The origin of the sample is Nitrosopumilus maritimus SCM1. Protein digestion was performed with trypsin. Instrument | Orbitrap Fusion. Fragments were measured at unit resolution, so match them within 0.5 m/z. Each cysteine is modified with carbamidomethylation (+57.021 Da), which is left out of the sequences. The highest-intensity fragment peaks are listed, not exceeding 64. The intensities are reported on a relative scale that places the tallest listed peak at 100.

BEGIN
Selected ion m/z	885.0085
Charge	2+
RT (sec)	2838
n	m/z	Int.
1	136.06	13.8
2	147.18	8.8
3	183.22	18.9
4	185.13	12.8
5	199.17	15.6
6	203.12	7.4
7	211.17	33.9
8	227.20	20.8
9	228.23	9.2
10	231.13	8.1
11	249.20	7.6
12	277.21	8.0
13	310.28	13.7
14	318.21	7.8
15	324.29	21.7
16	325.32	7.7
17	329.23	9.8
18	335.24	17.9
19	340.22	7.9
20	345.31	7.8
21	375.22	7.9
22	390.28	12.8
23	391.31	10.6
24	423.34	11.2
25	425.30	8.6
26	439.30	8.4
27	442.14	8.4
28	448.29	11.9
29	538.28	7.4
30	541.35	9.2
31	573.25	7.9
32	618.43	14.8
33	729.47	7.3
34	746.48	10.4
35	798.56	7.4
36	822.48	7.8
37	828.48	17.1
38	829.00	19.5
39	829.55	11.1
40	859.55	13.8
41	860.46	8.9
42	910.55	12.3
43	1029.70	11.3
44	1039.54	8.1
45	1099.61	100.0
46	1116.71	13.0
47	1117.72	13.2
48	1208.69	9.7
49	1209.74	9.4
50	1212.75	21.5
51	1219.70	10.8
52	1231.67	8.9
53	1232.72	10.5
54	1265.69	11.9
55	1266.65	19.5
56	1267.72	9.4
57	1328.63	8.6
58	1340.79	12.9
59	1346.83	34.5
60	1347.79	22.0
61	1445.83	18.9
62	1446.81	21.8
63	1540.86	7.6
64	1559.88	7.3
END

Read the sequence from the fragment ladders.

The precursor sits at m/z 885.0085 with charge 2+, so the neutral mass is 1768.002 Da.

With water plus a proton (19.018) as the starting point, the y ladder from the C-terminus reads:
y1 147.18: +128.16 = K/Q
y3 335.24: +188.06 = possibly G + M, or S + T (order not shown)
y4 448.29: +113.05 = L/I
y6 618.43: +170.14 = possibly A + V, or G + L/I (order not shown)
y7 746.48: +128.05 = K/Q
y8 859.55: +113.07 = L/I
y10 1029.70: +170.15 = possibly A + V, or G + L/I (order not shown)
y11 1116.71: +87.01 = S
y12 1231.67: +114.96 = D
y13 1346.83: +115.16 = D
y14 1445.83: +99.00 = V
Whole peptide (MH+) minus the last y ion: 323.18 = possibly C(+57.02) + Y, or H + W (order not shown)

Beginning at a proton (1.007), read the b ions from the N-terminus:
b2 211.17: +210.16 = possibly L/I + P (order not shown)
b3 324.29: +113.12 = L/I
b4 423.34: +99.05 = V
b5 538.28: +114.94 = D
b? 910.55: +372.27 = maybe W + W
b? 1208.69: +298.14 = a gap, not read here

b 1208.69 plus y 618.43 differs from the neutral mass plus two protons by 57.10 = G
b 1208.69 plus y 448.29 differs from the neutral mass plus two protons by 113.04 = L/I

Putting the steps together: <gap 210.16>LVDDS<gap 170.15>L(K/Q)GLL<gap 188.06>(K/Q). This is not a full sequence. Read L as L or I.

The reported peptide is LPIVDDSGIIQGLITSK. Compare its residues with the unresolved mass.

210.16 Da is LP, whose residues add up to 210.137.
170.15 Da is GI, whose residues add up to 170.106.
188.06 Da is TS, whose residues add up to 188.080.
The peptide's calculated mass is 1767.998 Da.

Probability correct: 99%
Matched peaks: 147.18: y1+, 335.24: y3+, 448.29: y4+, 618.43: y6+, 746.48: y7+, 859.55: y8+, 1029.70: y10+, 1116.71: y11+, 1231.67: y12+, 1346.83: y13+, 1445.83: y14+, 828.48: y16++, 211.17: b2+, 324.29: b3+, 423.34: b4+, 538.28: b5+, 910.55: b9+, 1208.69: b12+, 318.21: y3-NH3+, 729.47: y7-NH3+, 1099.61: y11-NH3+, 1540.86: y15-H2O+, 183.22: a2+, 860.46: y8+ isotope, 1347.79: y13+ isotope